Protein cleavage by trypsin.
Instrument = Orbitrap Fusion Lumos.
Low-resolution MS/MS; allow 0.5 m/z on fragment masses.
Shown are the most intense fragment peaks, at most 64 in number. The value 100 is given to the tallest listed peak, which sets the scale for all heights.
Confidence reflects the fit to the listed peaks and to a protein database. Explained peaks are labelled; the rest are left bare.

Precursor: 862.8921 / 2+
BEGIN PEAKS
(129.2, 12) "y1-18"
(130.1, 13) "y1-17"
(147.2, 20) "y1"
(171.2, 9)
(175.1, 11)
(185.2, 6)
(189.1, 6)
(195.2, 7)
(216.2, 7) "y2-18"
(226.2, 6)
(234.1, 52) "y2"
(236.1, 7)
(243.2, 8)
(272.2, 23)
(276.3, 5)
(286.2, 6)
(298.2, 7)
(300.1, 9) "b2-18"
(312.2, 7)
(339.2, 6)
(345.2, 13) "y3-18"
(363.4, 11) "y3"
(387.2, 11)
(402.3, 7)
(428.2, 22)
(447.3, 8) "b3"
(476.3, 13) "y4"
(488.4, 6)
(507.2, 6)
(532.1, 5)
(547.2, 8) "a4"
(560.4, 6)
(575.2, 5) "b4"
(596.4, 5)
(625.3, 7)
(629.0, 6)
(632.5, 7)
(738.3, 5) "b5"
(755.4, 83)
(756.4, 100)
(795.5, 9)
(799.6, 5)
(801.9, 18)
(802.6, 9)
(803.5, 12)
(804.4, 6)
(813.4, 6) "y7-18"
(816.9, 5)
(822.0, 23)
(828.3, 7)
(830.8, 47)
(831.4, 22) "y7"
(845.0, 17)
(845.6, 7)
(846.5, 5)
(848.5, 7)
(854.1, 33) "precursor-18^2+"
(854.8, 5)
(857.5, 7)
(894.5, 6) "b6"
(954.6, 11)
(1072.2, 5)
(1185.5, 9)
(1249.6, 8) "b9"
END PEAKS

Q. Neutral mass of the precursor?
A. 1723.770 Da [(m/z − 1.00728) × 2].

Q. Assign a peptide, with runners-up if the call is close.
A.
- [Acetyl]-M[Oxidation]QEQYRPEEIESK	99%

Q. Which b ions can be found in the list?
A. b3, b4, b5, b6 and b9.

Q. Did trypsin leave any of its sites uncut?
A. None present.